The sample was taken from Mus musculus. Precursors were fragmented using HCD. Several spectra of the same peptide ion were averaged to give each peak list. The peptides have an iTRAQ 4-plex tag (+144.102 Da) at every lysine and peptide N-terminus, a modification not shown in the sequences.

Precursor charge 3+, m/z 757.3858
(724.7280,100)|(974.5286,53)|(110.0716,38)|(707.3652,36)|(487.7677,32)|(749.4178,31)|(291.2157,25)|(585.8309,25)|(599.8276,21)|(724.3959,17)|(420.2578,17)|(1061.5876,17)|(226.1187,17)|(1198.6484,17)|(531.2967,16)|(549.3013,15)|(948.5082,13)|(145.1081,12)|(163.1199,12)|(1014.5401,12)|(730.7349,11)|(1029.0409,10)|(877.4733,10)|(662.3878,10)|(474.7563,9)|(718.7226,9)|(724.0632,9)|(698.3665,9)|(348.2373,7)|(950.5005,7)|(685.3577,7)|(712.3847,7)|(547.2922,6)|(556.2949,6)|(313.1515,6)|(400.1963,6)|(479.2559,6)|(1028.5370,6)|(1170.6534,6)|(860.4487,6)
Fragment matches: 724.73 prec-H3PO4^3, 974.53 y7, 110.07 H immonium, 487.77 y7^2, 749.42 y5, 291.22 y1, 599.83 b8-H3PO4^2, 420.26 y2, 1061.59 b7-H3PO4, 226.12 int(PQ), 1198.65 b8-H3PO4, 531.30 y3-H2O, 549.30 y3, 948.51 b6-H3PO4, 145.11 tag ion, 877.47 y6, 662.39 y4, 474.76 b6-H3PO4^2, 712.38 b10-H3PO4^2, 547.29 y8-H2O^2, 556.29 y8^2, 313.15 int(PQS), 400.20 b3-H3PO4, 479.26 y7-NH3^2, 860.45 y6-NH3
Best match: EGS(+79.97)KEFIHPQSIEEK
Assignment confidence: 99%
Close rivals: none close
Formula: C89[13C]9H157N23[15N]3O33P
Monoisotopic mass: 2269.1357 Da
Bond coverage: 8 of 14
From protein: Arginyl-tRNA--protein transferase 1 (Ate1, Q9Z2A5)
Protein positions: 164-178
Protein's organism: Mus musculus